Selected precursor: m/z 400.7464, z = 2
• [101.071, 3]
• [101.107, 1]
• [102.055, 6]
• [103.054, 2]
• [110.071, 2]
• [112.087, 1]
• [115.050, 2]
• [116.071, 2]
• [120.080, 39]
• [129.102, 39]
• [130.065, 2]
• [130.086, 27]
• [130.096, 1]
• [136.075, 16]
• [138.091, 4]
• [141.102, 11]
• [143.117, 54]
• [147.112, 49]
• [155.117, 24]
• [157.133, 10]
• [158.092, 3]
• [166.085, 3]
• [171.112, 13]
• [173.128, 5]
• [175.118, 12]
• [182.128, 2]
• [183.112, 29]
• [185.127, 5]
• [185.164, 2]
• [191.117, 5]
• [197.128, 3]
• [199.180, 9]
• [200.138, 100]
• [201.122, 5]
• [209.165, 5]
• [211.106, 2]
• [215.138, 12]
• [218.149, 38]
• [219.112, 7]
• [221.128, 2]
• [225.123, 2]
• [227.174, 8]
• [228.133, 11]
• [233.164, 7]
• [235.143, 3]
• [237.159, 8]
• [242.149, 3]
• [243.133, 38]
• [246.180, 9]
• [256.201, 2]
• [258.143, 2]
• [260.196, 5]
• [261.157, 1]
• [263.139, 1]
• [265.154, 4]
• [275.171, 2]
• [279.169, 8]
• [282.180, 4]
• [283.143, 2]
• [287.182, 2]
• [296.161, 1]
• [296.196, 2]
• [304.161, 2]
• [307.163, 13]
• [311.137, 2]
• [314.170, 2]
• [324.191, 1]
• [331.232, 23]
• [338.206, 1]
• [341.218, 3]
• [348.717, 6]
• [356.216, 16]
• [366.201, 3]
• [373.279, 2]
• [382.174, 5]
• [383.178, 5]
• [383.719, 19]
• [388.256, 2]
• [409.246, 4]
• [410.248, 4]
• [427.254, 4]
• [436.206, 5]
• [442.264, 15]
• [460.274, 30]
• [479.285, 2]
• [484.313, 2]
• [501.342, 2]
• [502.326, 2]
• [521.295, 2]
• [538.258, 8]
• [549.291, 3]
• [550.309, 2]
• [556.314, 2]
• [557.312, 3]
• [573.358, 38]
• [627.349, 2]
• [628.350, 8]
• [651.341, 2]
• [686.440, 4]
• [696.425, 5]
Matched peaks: {"K immonium": 101.107, "E immonium": 102.055, "y1-H2O": 129.102, "y1-NH3": 130.086, "y1": 147.112, "a2": 200.138, "y2-NH3": 201.122, "b2-NH3": 211.106, "y2": 218.149, "b2": 228.133, "y5 2+": 287.182, "int(ELA-H2O)": 296.161, "int(ELA)": 314.170, "b3-NH3": 324.191, "y3": 331.232, "int(LLE-H2O)": 338.206, "b3": 341.218, "int(LLE)": 356.216, "int(LELA)": 427.254, "y4-H2O": 442.264, "y4": 460.274, "y5": 573.358, "y6": 686.440}
Plausible peptides:
1. NLLELAK, probability 0.99
Theoretical neutral mass: 799.4804 Da
Error: -2.6 ppm
Bond coverage: 6 of 6
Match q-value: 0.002
Precursor neutral mass: 799.478 Da
Stretches of unproven order: none

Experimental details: Enzyme used for proteolysis: trypsin. Spectra from Q Exactive HF, fragmentation method HCD.